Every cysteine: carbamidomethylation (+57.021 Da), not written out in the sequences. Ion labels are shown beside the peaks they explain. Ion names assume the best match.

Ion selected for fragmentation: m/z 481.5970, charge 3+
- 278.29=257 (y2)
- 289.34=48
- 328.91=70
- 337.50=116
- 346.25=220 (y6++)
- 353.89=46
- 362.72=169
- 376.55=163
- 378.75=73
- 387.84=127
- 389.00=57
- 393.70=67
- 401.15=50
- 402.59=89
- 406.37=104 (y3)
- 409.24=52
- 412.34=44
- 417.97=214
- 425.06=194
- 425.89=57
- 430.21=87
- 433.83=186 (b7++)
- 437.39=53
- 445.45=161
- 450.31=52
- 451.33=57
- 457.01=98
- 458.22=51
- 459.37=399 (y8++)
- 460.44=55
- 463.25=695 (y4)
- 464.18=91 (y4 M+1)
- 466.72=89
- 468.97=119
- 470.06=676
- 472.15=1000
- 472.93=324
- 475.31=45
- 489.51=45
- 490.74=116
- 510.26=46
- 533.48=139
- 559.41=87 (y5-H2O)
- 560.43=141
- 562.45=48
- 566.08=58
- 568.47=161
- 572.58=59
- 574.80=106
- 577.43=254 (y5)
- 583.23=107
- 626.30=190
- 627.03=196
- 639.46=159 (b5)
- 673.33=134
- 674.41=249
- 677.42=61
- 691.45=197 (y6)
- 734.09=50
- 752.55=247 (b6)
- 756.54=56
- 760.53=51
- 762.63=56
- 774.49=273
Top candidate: FK(+6.02)EDLLNNGQPR(+6.02), very strong, 99%
PTMs: a heavy SILAC label on K2 and a heavy SILAC label on R12; Chemical formula: C50[13C]12H99N19O20; Calculated monoisotopic mass: 1441.7716 Da; Precursor error: -1.7 ppm; Matched intensity: 30%; Cleavages seen: 7 of 11; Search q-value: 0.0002

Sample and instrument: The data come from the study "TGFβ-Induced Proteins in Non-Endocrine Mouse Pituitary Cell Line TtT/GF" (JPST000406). The origin of the sample is Mus musculus. Sample details: strain: TtT/GF; material: cultured cells; silac mix: vehicle (light) and TGFβ (heavy); fraction: fraction 10. Proteins were cut into peptides with trypsin. Instrument = LTQ Orbitrap. Fragment masses are of low resolution, good to about 0.5 m/z.